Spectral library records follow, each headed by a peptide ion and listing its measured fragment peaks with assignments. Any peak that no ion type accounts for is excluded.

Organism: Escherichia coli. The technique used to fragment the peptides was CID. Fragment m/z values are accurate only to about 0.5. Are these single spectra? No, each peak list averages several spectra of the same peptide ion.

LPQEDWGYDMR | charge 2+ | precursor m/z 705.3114
[306.20,26] (y2),
[421.30,4] (y3),
[468.30,4] (b4),
[583.20,13] (b5),
[584.20,6] (y4),
[600.40,4] (y9 2+),
[641.20,32] (y5),
[642.30,7] (y5 M+1),
[648.80,100] (y10 2+),
[741.40,2] (a6),
[769.50,4] (b6),
[826.50,3] (b7),
[827.30,29] (y6),
[828.40,7] (y6 M+1),
[942.40,20] (y7),
[943.40,8] (y7 M+1),
[989.50,3] (b8),
[1071.40,20] (y8),
[1072.40,8] (y8 M+1),
[1104.40,30] (b9),
[1105.40,11] (b9 M+1),
[1182.40,4] (y9-NH3),
[1183.40,1] (y9-NH3 M+1),
[1199.40,15] (y9),
[1200.40,5] (y9 M+1)
Assignment confidence: 99%

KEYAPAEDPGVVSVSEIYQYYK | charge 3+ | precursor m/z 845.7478
[310.20,9] (y2),
[473.20,21] (y3),
[474.30,7] (y3 M+1),
[492.20,10] (b4),
[579.50,8] (b11 2+),
[601.30,31] (y4),
[602.30,8] (y4 M+1),
[629.00,12] (b12 2+),
[660.10,7] (b6),
[663.30,10] (b13-H2O 2+),
[672.50,16] (b13 2+),
[690.10,8] (y11 2+),
[713.00,30] (b14-H2O 2+),
[721.80,17] (b14 2+),
[764.40,45] (y5),
[765.50,53] (b15 2+),
[816.50,8] (y14 2+),
[821.10,20] (b16-H2O 2+),
[830.00,20] (b16 2+),
[877.40,29] (y6),
[886.40,39] (b17 2+ or b8-H2O),
[968.20,46] (b18 2+),
[1006.40,17] (y7),
[1007.50,14] (y7 M+1),
[1022.60,13] (y18 2+),
[1032.40,63] (b19 2+),
[1093.40,52] (y8),
[1094.40,23] (y8 M+1),
[1113.70,33] (b20 2+),
[1157.40,13] (b11),
[1158.50,9] (b11 M+1),
[1186.10,15] (b21-H2O 2+),
[1195.10,100] (b21 2+)
Assignment confidence: 99%

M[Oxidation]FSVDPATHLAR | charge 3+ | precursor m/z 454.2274
[267.10,8] (a2),
[295.20,9] (b2),
[359.30,2] (y3),
[382.10,3] (b3),
[383.40,100] (y7 2+),
[490.40,16] (y9 2+),
[496.30,4] (y4),
[533.90,57] (y10 2+),
[578.30,8] (b5-H2O),
[579.20,3] (b5-H2O M+1),
[596.30,17] (b5),
[607.50,7] (y11 2+),
[765.50,3] (y7)
Assignment confidence: 99%

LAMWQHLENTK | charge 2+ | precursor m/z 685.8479
[298.30,8] (b3-H2O),
[362.20,24] (y3),
[491.40,25] (y4),
[502.10,10] (b4),
[528.50,22] (y8 2+),
[593.80,100] (y9 2+),
[604.40,27] (y5),
[629.70,41] (y10 2+),
[630.20,20] (b5),
[676.80,49] (prec-H2O 2+),
[723.40,10] (y6-H2O),
[741.40,93] (y6),
[742.40,36] (y6 M+1),
[767.20,22] (b6),
[869.50,40] (y7),
[880.40,32] (b7),
[881.50,17] (b7 M+1),
[1055.60,35] (y8),
[1056.50,23] (y8 M+1),
[1186.60,11] (y9),
[1224.40,9] (b10)
Assignment confidence: 99%